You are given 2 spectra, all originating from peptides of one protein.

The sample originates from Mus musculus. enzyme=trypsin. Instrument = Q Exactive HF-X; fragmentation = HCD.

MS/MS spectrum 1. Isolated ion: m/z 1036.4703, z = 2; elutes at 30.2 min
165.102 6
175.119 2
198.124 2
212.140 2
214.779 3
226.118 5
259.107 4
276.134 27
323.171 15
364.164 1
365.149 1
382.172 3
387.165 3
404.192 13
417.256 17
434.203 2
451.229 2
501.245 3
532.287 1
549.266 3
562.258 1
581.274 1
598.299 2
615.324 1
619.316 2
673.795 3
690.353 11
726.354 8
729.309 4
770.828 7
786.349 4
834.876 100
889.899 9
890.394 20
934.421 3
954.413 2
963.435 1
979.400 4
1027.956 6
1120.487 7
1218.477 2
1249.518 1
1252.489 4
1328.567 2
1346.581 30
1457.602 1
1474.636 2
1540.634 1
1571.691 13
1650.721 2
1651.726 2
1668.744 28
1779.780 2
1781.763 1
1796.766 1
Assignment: FQQPPQPEGEEDASDGGRK
Confidence: confident
Ion assignments:
165.102 6 unknown
175.119 2 unknown
198.124 2 int(QP-CO)
212.140 2 unknown
214.779 3 unknown
226.118 5 int(QP)
259.107 4 b2-NH3
276.134 27 b2
323.171 15 int(QPP)
364.164 1 unknown
365.149 1 unknown
382.172 3 unknown
387.165 3 b3-NH3
404.192 13 b3
417.256 17 y4
434.203 2 unknown
451.229 2 int(QQPP)
501.245 3 b4
532.287 1 y5
549.266 3 int(PPQPE)
562.258 1 unknown
581.274 1 b5-NH3
598.299 2 b5
615.324 1 unknown
619.316 2 y6
673.795 3 y13++
690.353 11 y7
726.354 8 b6
729.309 4 y14-NH3++
770.828 7 unknown
786.349 4 y15++
834.876 100 y16++
889.899 9 y17-H2O++
890.394 20 y17-NH3++
934.421 3 y9
954.413 2 b18-H2O++
963.435 1 unknown
979.400 4 unknown
1027.956 6 parent-NH3++
1120.487 7 y11
1218.477 2 unknown
1249.518 1 y12
1252.489 4 unknown
1328.567 2 y13-H2O
1346.581 30 y13
1457.602 1 y14-NH3
1474.636 2 y14
1540.634 1 unknown
1571.691 13 y15
1650.721 2 y16-H2O
1651.726 2 y16-NH3
1668.744 28 y16
1779.780 2 y17-NH3
1781.763 1 unknown
1796.766 1 unknown

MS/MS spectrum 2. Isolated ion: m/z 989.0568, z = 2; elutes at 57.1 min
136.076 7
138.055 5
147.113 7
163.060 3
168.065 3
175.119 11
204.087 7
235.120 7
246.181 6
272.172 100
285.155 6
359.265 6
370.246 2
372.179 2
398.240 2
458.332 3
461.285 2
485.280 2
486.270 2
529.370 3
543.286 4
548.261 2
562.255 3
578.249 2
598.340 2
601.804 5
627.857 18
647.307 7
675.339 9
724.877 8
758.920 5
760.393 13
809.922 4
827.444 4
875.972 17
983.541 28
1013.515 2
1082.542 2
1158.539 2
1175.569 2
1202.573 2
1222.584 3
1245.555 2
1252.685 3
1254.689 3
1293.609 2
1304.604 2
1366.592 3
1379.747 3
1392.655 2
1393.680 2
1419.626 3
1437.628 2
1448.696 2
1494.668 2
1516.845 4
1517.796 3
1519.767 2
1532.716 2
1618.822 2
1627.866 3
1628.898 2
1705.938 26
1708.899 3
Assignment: ILPHHQNTGGFFVAVLVK
Confidence: confident
Ion assignments:
136.076 7 unknown
138.055 5 unknown
147.113 7 y1
163.060 3 unknown
168.065 3 unknown
175.119 11 unknown
204.087 7 unknown
235.120 7 unknown
246.181 6 y2
272.172 100 unknown
285.155 6 unknown
359.265 6 y3
370.246 2 unknown
372.179 2 int(PHH)
398.240 2 unknown
458.332 3 y4
461.285 2 b4
485.280 2 unknown
486.270 2 unknown
529.370 3 y5
543.286 4 unknown
548.261 2 unknown
562.255 3 unknown
578.249 2 unknown
598.340 2 b5
601.804 5 b11++
627.857 18 unknown
647.307 7 unknown
675.339 9 b12++
724.877 8 b13++
758.920 5 y14++
760.393 13 b14++
809.922 4 b15++
827.444 4 y15++
875.972 17 y16++
983.541 28 unknown
1013.515 2 unknown
1082.542 2 unknown
1158.539 2 unknown
1175.569 2 unknown
1202.573 2 unknown
1222.584 3 unknown
1245.555 2 unknown
1252.685 3 unknown
1254.689 3 unknown
1293.609 2 unknown
1304.604 2 unknown
1366.592 3 unknown
1379.747 3 y13
1392.655 2 unknown
1393.680 2 unknown
1419.626 3 unknown
1437.628 2 unknown
1448.696 2 unknown
1494.668 2 unknown
1516.845 4 unknown
1517.796 3 unknown
1519.767 2 b14
1532.716 2 unknown
1618.822 2 b15
1627.866 3 unknown
1628.898 2 unknown
1705.938 26 unknown
1708.899 3 unknown

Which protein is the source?
RNA cytosine C(5)-methyltransferase NSUN2 (Nsun2, Q1HFZ0).

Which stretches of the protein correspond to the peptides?
FQQPPQPEGEEDASDGGRK (10-28), ILPHHQNTGGFFVAVLVK (412-429).

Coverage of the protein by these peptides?
The protein has 757 residues and they cover 37 of them (5%).